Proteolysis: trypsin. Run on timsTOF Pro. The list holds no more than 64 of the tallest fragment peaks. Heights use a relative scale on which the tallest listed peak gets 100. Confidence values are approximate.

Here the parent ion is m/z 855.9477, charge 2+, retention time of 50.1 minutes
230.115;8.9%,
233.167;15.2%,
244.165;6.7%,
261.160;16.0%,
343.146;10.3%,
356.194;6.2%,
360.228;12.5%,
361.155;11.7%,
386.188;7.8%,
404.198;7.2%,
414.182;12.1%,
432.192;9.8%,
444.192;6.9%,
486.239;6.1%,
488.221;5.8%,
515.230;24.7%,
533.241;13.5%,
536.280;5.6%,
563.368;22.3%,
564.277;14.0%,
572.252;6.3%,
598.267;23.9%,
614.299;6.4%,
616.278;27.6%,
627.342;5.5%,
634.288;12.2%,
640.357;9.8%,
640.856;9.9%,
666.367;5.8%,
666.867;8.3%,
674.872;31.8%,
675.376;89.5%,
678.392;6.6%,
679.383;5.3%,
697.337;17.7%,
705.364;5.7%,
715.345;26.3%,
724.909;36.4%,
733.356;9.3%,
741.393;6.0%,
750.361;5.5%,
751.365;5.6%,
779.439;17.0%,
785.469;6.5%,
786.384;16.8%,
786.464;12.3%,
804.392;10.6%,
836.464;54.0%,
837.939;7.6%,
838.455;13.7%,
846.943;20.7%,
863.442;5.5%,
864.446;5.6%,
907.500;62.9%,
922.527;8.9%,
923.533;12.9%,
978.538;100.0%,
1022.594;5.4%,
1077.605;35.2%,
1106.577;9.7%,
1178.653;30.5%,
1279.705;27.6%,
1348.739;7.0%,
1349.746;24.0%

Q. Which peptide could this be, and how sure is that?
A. AGTMATTVAAGTDFLKR (99%)

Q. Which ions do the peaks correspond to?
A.
b3: 230.115
int FL-CO: 233.167
int FL: 261.160
b4-H2O: 343.146
b4: 361.155
a5: 404.198
b5-H2O: 414.182
b5: 432.192
b6-H2O: 515.230
b6: 533.241
y4: 563.368
b7-H2O: 616.278
b7: 634.288
y12++: 640.357
y12++ isotope: 640.856
y13-H2O++: 666.867
y5: 678.392
a8: 705.364
b8-H2O: 715.345
b8: 733.356
y14++: 741.393
y6: 779.439
b9-H2O: 786.384
b9: 804.392
y7: 836.464
prec-H2O++: 846.943
y8: 907.500
y9: 978.538
y10: 1077.605
y11: 1178.653
y12: 1279.705

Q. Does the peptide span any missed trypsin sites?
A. Total missed: 1 (after K16).

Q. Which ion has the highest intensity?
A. m/z 978.538: y9, the last 9 residues (AAGTDFLKR), charge 1+.

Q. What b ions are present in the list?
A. b3, b4, b5, b6, b7, b8 and b9.

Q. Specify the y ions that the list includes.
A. y4, y5, y6, y7, y8, y9, y10, y11, y12 and y14.